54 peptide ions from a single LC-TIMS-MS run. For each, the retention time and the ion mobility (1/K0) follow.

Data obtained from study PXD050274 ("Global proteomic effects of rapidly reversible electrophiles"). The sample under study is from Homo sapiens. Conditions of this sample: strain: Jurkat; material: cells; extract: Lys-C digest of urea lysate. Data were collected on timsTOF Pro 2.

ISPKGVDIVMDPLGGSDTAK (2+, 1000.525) RT 34.7 min; 1/K0 = 1.173
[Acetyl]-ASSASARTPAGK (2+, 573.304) RT 14.8 min; 1/K0 = 0.895
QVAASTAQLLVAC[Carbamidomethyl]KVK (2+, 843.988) RT 28.9 min; 1/K0 = 1.163
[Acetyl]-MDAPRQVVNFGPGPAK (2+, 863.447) RT 33.4 min; 1/K0 = 1.116
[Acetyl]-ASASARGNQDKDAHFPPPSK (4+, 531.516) RT 17.5 min; 1/K0 = 0.867
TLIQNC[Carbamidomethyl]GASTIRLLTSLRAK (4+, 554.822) RT 38.0 min; 1/K0 = 0.823
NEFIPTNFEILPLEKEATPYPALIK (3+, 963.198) RT 47.6 min; 1/K0 = 1.041
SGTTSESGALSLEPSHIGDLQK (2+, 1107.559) RT 30.5 min; 1/K0 = 1.208
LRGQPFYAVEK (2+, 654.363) RT 24.4 min; 1/K0 = 0.942
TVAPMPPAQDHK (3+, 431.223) RT 18.3 min; 1/K0 = 0.784
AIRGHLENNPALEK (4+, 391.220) RT 18.3 min; 1/K0 = 0.778
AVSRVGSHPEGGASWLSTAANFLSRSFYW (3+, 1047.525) RT 52.4 min; 1/K0 = 1.088
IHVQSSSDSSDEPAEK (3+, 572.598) RT 15.4 min; 1/K0 = 0.779
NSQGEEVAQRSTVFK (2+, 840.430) RT 21.4 min; 1/K0 = 1.088
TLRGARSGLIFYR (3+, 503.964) RT 22.2 min; 1/K0 = 0.849
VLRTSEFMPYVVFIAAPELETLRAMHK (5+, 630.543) RT 49.3 min; 1/K0 = 0.890
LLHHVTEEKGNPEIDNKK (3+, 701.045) RT 15.0 min; 1/K0 = 0.903
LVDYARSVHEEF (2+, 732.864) RT 28.7 min; 1/K0 = 1.043
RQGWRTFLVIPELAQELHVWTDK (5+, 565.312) RT 47.6 min; 1/K0 = 0.868
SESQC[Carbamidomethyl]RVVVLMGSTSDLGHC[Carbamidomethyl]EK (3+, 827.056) RT 28.4 min; 1/K0 = 1.069
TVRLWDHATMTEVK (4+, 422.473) RT 27.1 min; 1/K0 = 0.790
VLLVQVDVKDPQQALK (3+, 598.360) RT 29.2 min; 1/K0 = 0.922
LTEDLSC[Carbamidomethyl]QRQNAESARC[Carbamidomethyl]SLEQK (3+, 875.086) RT 22.5 min; 1/K0 = 1.044
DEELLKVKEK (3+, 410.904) RT 20.5 min; 1/K0 = 0.735
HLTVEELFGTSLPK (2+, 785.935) RT 38.9 min; 1/K0 = 1.092
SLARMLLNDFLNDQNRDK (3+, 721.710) RT 41.2 min; 1/K0 = 0.950
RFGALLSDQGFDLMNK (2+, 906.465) RT 38.5 min; 1/K0 = 1.127
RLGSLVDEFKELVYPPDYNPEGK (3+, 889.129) RT 43.3 min; 1/K0 = 1.015
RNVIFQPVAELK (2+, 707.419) RT 31.2 min; 1/K0 = 1.003
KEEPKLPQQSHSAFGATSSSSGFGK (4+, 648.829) RT 22.4 min; 1/K0 = 0.836
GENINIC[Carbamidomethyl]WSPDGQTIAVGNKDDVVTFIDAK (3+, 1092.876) RT 41.8 min; 1/K0 = 1.021
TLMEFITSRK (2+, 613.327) RT 32.9 min; 1/K0 = 0.954
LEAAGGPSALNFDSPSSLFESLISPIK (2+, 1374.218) RT 55.7 min; 1/K0 = 1.270
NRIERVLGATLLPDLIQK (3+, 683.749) RT 39.2 min; 1/K0 = 0.888
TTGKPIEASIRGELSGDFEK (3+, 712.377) RT 29.4 min; 1/K0 = 1.003
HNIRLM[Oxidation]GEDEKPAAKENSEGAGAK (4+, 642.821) RT 15.0 min; 1/K0 = 0.880
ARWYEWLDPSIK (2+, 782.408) RT 38.9 min; 1/K0 = 1.042
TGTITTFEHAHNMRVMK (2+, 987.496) RT 23.3 min; 1/K0 = 1.204
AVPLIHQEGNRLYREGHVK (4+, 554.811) RT 21.5 min; 1/K0 = 0.844
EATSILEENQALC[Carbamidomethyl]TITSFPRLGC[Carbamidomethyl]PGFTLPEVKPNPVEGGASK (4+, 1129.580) RT 45.8 min; 1/K0 = 1.212
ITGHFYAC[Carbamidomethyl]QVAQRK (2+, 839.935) RT 20.4 min; 1/K0 = 1.093
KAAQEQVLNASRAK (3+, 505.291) RT 15.5 min; 1/K0 = 0.802
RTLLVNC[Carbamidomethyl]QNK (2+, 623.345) RT 18.1 min; 1/K0 = 0.928
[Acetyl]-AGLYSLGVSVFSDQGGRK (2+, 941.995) RT 46.2 min; 1/K0 = 1.216
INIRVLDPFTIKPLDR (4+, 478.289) RT 36.9 min; 1/K0 = 0.832
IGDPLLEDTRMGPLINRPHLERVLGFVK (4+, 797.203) RT 40.0 min; 1/K0 = 1.033
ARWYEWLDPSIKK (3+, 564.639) RT 34.6 min; 1/K0 = 0.829
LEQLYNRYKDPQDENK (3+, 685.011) RT 21.4 min; 1/K0 = 0.869
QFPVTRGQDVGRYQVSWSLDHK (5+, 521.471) RT 30.0 min; 1/K0 = 0.848
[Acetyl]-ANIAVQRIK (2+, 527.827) RT 26.7 min; 1/K0 = 0.894
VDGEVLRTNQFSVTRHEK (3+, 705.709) RT 22.9 min; 1/K0 = 0.951
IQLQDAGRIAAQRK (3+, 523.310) RT 22.8 min; 1/K0 = 0.841
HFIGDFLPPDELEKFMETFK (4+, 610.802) RT 50.5 min; 1/K0 = 0.839
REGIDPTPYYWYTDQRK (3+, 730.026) RT 30.2 min; 1/K0 = 0.955